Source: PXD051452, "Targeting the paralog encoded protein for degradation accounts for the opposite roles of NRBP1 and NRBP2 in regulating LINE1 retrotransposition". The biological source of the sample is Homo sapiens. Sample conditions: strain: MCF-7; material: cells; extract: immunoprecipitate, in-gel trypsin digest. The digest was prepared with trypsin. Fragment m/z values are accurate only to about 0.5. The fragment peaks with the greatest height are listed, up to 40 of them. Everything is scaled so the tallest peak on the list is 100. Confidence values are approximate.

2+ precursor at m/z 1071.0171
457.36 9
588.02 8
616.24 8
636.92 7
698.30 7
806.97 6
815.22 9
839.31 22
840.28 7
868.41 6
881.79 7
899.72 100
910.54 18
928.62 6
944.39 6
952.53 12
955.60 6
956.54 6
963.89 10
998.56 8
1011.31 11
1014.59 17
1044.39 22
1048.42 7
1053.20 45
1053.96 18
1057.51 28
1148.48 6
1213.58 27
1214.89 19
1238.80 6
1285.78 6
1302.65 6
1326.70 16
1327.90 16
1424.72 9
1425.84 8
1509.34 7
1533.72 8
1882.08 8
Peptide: [+42.0106]-ATEPQM[+15.9949]VLFNLYDDWLK
Chance of being right: 75%
Other possibilities: [+42.0106]-ATEP[+15.9949]QMVLFNLYDDWLK, probability 5%; something unlisted, probability 20%
Protein: Pre-mRNA-processing-splicing factor 8 (PRPF8, Q6P2Q9) | Species: Homo sapiens
Ion assignments for the first candidate: {"698.30": "b6-H2O+", "815.22": "b7+", "839.31": "y6+", "840.28": "y6+ isotope", "899.72": "y14++", "910.54": "b8-H2O+", "928.62": "b8+", "952.53": "y7+", "963.89": "y15++", "1014.59": "y16++", "1048.42": "y8-H2O+", "1057.51": "b9-H2O+", "1213.58": "y9+", "1285.78": "b11-NH3+", "1302.65": "b11+", "1326.70": "y10+", "1327.90": "y10+ isotope", "1882.08": "b15+"}